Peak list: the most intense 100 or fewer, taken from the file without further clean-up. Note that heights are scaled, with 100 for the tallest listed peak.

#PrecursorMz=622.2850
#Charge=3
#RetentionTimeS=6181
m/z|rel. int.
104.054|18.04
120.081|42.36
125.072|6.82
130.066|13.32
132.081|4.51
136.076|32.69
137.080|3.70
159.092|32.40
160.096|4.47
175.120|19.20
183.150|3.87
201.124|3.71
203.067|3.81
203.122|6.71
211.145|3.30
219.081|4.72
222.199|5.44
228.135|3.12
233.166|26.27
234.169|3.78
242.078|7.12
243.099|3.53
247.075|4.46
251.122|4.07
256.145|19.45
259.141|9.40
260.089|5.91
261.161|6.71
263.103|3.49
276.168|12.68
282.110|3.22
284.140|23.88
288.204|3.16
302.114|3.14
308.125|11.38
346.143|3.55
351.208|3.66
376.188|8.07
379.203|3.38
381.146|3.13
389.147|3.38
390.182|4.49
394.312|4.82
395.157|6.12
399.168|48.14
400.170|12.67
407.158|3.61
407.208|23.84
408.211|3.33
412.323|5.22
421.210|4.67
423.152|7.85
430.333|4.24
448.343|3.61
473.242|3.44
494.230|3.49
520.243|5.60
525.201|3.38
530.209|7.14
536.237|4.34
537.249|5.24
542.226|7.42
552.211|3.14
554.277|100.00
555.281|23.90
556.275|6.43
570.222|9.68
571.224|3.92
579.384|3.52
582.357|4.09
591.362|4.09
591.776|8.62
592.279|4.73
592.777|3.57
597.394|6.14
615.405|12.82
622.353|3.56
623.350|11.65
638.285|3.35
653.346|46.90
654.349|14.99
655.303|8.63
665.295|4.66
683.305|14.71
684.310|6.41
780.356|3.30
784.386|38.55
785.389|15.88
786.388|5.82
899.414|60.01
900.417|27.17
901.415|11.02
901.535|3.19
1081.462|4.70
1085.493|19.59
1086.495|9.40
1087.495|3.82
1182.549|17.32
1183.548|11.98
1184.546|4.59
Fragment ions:
mz,ion
175.12,y1
276.17,y2
407.21,y3
554.28,y4
653.35,y5
784.39,y6
899.41,y7
1085.49,y8
1182.55,y9
591.78,y9²⁺
261.16,b2
376.19,b3
520.24,b5
683.31,b6
780.36,b7
1081.46,b9
259.14,y2-NH3
390.18,y3-NH3
537.25,y4-NH3
665.30,b6-H2O
233.17,a2
203.07,internal-DS
219.08,internal-DM-CO
242.08,internal-DSG-H2O
247.08,internal-DM
256.15,internal-PW-CO
260.09,internal-DSG
263.10,internal-FD
284.14,internal-PW
302.11,internal-WD
308.13,internal-SGY
346.14,internal-DMV
399.17,internal-PWD
407.16,internal-FDSG
423.15,internal-DSGY
530.21,internal-PWDM
104.05,M immonium
120.08,F immonium
136.08,Y immonium
159.09,W immonium
137.08,Y immonium iso1
160.10,W immonium iso1
234.17,a2 iso1
400.17,internal-PWD iso1
408.21,y3 iso1
555.28,y4 iso1
592.28,y9²⁺ iso1
592.78,y9²⁺ iso2
654.35,y5 iso1
684.31,b6 iso1
785.39,y6 iso1
786.39,y6 iso2
900.42,y7 iso1
901.42,y7 iso2
1086.50,y8 iso1
1087.50,y8 iso2
1183.55,y9 iso1
1184.55,y9 iso2
Call: IFDSGYPWDMVFMTR, 99%
Modifications: none
Mass error: +0.4 ppm
Matched intensity: 81%
Protein: Flavin-containing monooxygenase 1 (FMO1, Q01740)
Protein's organism: Homo sapiens
Residues the ladder does not order: I1-F2, S4-G5

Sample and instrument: Sample organism: Homo sapiens. The protein sample was treated with trypsin for digestion. Fragmentation was done with HCD.